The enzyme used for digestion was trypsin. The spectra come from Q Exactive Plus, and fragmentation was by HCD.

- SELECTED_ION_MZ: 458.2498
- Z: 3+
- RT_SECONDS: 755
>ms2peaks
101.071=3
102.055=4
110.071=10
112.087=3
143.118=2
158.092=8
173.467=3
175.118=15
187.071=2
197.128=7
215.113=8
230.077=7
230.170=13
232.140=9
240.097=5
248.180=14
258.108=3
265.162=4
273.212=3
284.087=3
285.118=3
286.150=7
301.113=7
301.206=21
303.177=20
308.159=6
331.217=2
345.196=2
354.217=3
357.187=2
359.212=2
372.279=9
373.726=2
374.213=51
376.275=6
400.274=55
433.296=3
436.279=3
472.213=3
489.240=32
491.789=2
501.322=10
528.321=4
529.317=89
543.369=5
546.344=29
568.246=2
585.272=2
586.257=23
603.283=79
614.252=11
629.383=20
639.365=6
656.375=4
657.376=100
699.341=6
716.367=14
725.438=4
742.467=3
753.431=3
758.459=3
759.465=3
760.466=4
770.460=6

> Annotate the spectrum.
[(175.12, "y1+"), (232.14, "y2+"), (303.18, "y3+"), (374.21, "y4+"), (489.24, "y5+"), (603.28, "y6+"), (716.37, "y7+"), (301.21, "b1+"), (400.27, "b2+"), (529.32, "b3+"), (657.38, "b4+"), (770.46, "b5+"), (158.09, "y1-NH3+"), (215.11, "y2-NH3+"), (286.15, "y3-NH3+"), (357.19, "y4-NH3+"), (472.21, "y5-NH3+"), (585.27, "y6-H2O+"), (586.26, "y6-NH3+"), (699.34, "y7-NH3+"), (639.37, "b4-H2O+"), (753.43, "b5-NH3+"), (273.21, "a1+"), (372.28, "a2+"), (501.32, "a3+"), (629.38, "a4+"), (742.47, "a5+"), (187.07, "internal DA"), (230.08, "internal ND"), (240.10, "internal EQ-H2O"), (258.11, "internal EQ"), (301.11, "internal NDA"), (101.07, "immonium Q"), (102.06, "immonium E"), (112.09, "immonium R-NH3"), (230.17, "cleaved tag")]

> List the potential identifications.
(+229.16)-AVEQINDAAGR
Reliability: confident
Also possible: none in contention